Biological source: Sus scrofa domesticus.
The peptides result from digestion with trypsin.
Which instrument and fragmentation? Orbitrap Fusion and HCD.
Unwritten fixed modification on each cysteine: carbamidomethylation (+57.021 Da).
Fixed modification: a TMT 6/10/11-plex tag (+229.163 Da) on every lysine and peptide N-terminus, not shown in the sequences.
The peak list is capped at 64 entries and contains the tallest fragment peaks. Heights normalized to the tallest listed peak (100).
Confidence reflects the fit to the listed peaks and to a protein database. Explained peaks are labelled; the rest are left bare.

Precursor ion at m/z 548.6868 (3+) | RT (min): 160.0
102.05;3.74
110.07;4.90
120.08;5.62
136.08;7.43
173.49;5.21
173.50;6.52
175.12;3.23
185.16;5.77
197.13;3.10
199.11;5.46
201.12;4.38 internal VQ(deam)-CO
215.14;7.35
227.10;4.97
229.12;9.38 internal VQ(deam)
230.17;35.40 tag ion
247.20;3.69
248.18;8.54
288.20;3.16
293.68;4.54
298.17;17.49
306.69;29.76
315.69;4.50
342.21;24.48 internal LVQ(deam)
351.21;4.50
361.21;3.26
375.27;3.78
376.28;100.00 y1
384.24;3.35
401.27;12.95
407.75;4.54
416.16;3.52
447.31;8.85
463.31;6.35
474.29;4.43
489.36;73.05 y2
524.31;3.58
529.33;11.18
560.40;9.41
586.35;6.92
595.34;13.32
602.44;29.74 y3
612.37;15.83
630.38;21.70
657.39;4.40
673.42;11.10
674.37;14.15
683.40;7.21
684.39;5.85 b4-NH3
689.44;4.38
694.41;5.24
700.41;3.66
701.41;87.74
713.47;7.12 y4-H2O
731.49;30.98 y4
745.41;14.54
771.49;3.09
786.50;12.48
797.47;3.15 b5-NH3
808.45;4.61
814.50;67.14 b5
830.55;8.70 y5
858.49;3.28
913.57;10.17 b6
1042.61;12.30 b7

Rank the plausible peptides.
LNMILVQ(deam)ILK 98%

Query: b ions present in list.
b5, b6 and b7.

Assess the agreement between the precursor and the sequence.
Compared with the calculated m/z (548.6893), the error amounts to -4.6 ppm.